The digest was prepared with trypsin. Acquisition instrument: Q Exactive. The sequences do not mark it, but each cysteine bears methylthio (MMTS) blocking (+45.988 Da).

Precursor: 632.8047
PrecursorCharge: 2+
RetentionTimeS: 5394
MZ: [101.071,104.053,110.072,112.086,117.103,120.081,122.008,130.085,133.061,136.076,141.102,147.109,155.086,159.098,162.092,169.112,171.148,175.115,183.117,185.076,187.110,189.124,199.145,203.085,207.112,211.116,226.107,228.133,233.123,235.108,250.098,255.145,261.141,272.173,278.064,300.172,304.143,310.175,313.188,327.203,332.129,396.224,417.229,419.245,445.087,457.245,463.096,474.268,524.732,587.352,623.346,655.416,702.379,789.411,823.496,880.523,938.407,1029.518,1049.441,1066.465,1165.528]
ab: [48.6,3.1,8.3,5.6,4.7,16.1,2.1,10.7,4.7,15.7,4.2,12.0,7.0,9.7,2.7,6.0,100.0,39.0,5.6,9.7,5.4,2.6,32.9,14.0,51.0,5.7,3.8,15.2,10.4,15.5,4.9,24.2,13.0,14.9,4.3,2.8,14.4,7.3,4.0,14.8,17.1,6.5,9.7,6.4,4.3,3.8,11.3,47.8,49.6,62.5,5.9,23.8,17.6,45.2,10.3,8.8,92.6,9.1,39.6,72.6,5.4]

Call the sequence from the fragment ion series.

Precursor at m/z 632.8047 and 2+, hence neutral mass 1263.595 Da.

For the y series, read from the C-terminus and start from water plus a proton (19.018):
y 474.268: +455.250 = an open gap
y 587.352: +113.084 = L/I
y 702.379: +115.027 = D
y 789.411: +87.032 = S
y 938.407: +148.996 = C(+45.99)
y 1066.465: +128.058 = Q
y 1165.528: +99.063 = V
From: last y ion; to: whole peptide (MH+); difference: 99.07 = V

b ladder as read from the N-terminus, with a proton (1.007) as the base:
b2 199.145: +198.138 = perhaps V + V
b3 327.203: +128.058 = Q

These singly charged ions give only part of the sequence: VVQCSDL[455.250 Da]. L is written for L/I.

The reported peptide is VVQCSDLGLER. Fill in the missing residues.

- GLER: calculated 455.249, observed 455.250
The whole peptide comes to 1263.595 Da, against 1263.595 measured.

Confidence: almost certain, 99%
Peak annotations: imm. Q 101.071; imm. R-NH3 112.086; a2 171.148; b2 199.145; internal-VQ 228.133; internal-QC 278.064; b3-NH3 310.175; b3 327.203; y4-NH3 457.245; y4 474.268; y9-H2O²⁺ 524.732; y5 587.352; y6 702.379; y7 789.411; y8 938.407; y9-NH3 1049.441; y9 1066.465; y10 1165.528